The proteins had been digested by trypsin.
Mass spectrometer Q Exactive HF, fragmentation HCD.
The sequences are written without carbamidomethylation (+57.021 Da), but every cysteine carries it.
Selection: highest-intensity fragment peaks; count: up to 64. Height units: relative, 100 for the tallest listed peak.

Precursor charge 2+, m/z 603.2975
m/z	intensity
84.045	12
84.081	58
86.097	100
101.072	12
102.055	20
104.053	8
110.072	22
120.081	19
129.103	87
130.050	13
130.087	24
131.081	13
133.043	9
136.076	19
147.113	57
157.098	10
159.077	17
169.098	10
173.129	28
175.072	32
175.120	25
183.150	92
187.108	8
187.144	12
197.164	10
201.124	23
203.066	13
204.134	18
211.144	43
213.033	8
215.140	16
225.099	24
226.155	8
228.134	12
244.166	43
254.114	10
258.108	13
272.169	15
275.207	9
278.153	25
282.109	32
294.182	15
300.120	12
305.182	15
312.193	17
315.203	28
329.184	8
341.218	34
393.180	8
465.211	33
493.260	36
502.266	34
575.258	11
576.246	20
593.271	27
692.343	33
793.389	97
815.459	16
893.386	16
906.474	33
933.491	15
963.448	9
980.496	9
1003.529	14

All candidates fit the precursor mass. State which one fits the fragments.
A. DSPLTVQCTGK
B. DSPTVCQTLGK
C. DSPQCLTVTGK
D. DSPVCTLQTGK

A
How many b and y ions does each candidate match? 12 for A, 7 for B, 8 for C and 8 for D.

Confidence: secure
Interpreted peaks: 86.10 immonium L/I; 793.39 y7; 183.15 PL-CO internal; 129.10 y1-H2O; 84.08 immonium K-NH3; 147.11 y1; 211.14 PL internal; 493.26 y9-H2O 2+; 502.27 y9 2+; 906.47 y8; 692.34 y6; 465.21 y4; 282.11 b3-H2O; 175.07 a2; 173.13 TV-CO internal; 593.27 y5; 130.09 y1-NH3; 201.12 TV internal; 576.25 y5-NH3; 204.13 y2; 312.19 PLT internal; 159.08 TG internal; 215.14 LT internal; 294.18 PLT-H2O internal; 305.18 y3; 1003.53 y9; 131.08 TG-CO internal; 203.07 b2; 187.14 LT-CO internal; 84.05 immonium Q-NH3; 101.07 immonium Q; 228.13 VQ internal; 300.12 b3; 575.26 y5-H2O; 133.04 immonium C(cam); 329.18 TVQ internal; 187.11 y2-NH3